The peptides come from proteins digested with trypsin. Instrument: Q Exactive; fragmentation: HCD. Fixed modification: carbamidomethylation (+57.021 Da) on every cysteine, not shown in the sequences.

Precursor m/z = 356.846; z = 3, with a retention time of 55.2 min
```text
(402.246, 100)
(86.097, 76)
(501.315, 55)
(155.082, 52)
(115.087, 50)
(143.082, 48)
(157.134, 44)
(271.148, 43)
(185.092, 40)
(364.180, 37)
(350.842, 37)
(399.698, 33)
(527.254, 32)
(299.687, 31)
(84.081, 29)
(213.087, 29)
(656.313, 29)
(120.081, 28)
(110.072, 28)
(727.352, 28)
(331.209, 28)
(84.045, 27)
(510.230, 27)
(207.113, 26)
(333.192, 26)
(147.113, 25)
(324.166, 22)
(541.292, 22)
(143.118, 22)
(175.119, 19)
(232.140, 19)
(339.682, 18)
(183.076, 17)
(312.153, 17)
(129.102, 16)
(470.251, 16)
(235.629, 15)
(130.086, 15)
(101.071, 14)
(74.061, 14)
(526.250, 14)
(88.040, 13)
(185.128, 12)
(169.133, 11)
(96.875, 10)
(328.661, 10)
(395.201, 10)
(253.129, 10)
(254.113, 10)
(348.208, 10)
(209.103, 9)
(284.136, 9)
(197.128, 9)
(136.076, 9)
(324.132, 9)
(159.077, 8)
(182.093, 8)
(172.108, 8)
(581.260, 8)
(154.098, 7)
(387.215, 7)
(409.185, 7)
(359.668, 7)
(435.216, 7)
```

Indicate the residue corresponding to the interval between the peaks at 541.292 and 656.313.
Delta = 115.021; match: aspartate (D) (residue mass 115.027).

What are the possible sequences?
QAAAADAHWK
Match probability: 99%

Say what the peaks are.
y1 (147.113), y1 2+ (74.061), y2 (333.192), y3 (470.251), y3 2+ (235.629), y4 (541.292), y4 2+ (271.148), y5 (656.313), y5 2+ (328.661), y6 (727.352), y6 2+ (364.180), y7 2+ (399.698), y8 2+ (435.216), y1-H2O (129.102), y1-NH3 (130.086), b2-H2O (182.093), b2-NH3 (183.076), b3-H2O (253.129), b3-NH3 (254.113), b4-H2O (324.166), b5-H2O (395.201), b6-H2O (510.230), b8-H2O 2+ (359.668), a1 (101.071), a2 (172.108), precursor-H2O 3+ (350.842), internal-DAH (324.132), imm. Q-NH3 (84.045), imm. K-NH3 (84.081), imm. D (88.040), imm. H (110.072)
Likely co-fragmented peptide: DPVAVGR (2+, m/z 357.20): y1 (175.119), b2 (213.087), y2 (232.140), b3 (312.153), y3 (331.209), y4 (402.246), y5 (501.315)